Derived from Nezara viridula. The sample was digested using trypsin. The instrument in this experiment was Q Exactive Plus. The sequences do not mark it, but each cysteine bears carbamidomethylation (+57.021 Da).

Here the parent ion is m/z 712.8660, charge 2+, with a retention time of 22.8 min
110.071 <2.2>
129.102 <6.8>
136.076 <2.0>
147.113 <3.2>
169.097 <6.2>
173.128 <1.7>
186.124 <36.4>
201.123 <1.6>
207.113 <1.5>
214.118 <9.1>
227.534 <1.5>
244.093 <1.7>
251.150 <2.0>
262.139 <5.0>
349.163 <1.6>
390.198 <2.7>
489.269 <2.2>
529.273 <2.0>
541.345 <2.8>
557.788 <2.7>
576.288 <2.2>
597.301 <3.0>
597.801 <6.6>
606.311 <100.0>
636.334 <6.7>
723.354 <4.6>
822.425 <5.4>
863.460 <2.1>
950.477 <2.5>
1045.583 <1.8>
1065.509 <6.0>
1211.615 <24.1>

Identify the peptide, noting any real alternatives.
NVPGGHNLFVQDK
Match confidence: 0.99

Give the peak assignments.
606.311: y11^2
186.124: a2
1211.615: y11
214.118: b2
129.102: y1-18
636.334: y5
597.801: y11-17^2
262.139: y2
147.113: y1
597.301: y11-18^2
557.788: y10^2
390.198: y3
489.269: y4
576.288: internal-PGGHNL
110.071: H immonium
863.460: y7
529.273: y9^2
244.093: internal-QD
349.163: internal-PGGH

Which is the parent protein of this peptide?
Chloride intracellular channel (NEZAVI_LOCUS15233, A0A9P0HUD2), residues 60 to 72.

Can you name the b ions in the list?
b2.

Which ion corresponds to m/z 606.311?
The peak at m/z 606.311 is the ion y11^2, which here means the last 11 residues (PGGHNLFVQDK), charge 2+.

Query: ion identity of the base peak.
It is y11^2 at m/z 606.311: the last 11 residues (PGGHNLFVQDK), charge 2+.